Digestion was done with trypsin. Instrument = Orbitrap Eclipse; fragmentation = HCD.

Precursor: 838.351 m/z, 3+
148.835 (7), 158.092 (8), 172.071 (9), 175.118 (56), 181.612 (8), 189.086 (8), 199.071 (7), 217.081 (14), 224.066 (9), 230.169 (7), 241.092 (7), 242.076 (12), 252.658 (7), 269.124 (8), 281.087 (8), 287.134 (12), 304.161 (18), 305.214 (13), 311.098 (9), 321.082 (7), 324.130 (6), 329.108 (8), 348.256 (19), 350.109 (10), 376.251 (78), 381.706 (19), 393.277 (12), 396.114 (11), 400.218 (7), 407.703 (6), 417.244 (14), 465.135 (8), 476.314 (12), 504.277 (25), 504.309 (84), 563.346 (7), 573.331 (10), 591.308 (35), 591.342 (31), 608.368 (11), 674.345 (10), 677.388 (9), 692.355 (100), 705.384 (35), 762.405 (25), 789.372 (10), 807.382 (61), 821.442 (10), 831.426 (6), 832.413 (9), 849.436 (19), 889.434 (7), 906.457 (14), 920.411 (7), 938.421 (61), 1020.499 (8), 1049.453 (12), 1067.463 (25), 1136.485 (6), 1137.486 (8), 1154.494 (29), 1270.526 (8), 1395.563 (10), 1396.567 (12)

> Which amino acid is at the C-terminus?
Arginine, i.e. R.

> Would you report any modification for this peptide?
Yes, this peptide has a TMTpro tag on the N-terminus and phosphorylation on S10.

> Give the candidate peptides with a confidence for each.
- [TMTpro]-AQSNGSGNGS[Phospho]DSEMDTSSLER, 85%
- [TMTpro]-AQSNGSGNGSDS[Phospho]EMDTSSLER, 10%
The fragments leave the site open.

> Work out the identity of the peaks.
158.092 → y1-17
172.071 → int NG
175.118 → y1
189.086 → int TS
199.071 → int SE-18
217.081 → int SE
287.134 → y2-17
304.161 → y2
305.214 → intact tag
348.256 → a1
376.251 → b1
400.218 → y3-17
417.244 → y3
476.314 → a2
504.277 → y4
504.309 → b2
563.346 → a3
573.331 → b3-18
591.308 → y5
591.342 → b3
674.345 → y6-18
677.388 → a4
692.355 → y6
705.384 → b4
762.405 → b5
789.372 → y7-18
807.382 → y7
821.442 → a6
831.426 → b6-18
832.413 → b6-17
849.436 → b6
889.434 → b7-17
906.457 → b7
920.411 → y8-18
938.421 → y8
1020.499 → b8
1049.453 → y9-18
1067.463 → y9
1136.485 → y10-18
1137.486 → y10-18 isotope
1154.494 → y10
1395.563 → y13-98
1396.567 → y13-98 isotope

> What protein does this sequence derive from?
Rho GTPase-activating protein 35 (ARHGAP35, Q9NRY4), residues 1125 to 1145.

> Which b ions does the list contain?
b1, b2, b3, b4, b5, b6, b7 and b8.

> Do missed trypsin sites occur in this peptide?
Missed cleavages: none.